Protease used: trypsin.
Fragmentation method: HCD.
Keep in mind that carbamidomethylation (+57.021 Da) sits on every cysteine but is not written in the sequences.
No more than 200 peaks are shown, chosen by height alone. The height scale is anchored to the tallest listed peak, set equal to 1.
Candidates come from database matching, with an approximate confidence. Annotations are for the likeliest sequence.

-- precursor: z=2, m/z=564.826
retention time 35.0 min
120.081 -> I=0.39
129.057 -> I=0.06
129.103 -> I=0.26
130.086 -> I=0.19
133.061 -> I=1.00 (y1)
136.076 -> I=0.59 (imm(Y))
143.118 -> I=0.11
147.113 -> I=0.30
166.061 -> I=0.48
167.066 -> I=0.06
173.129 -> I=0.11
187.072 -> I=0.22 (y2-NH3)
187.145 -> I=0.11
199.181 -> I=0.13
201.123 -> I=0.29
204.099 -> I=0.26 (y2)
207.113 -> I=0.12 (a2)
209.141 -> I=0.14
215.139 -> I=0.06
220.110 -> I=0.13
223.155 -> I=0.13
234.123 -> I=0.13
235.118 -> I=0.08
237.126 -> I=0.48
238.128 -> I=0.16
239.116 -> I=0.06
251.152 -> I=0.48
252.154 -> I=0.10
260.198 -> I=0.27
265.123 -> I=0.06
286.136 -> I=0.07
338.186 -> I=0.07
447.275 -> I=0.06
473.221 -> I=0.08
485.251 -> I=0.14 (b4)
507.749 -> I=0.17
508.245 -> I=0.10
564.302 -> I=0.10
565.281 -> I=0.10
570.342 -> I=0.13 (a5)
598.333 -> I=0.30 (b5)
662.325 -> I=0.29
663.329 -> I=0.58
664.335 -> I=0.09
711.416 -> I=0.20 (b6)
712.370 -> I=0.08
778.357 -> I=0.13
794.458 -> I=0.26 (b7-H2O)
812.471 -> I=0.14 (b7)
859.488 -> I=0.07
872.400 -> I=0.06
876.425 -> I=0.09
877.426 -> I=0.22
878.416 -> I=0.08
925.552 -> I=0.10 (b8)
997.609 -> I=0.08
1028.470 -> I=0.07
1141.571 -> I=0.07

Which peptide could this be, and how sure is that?
YALHLITLAN (prob. 0.99)

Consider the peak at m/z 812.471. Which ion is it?
Assignment for m/z 812.471: b7, i.e. the first 7 residues (YALHLIT), charge 1+.

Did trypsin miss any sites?
There are none.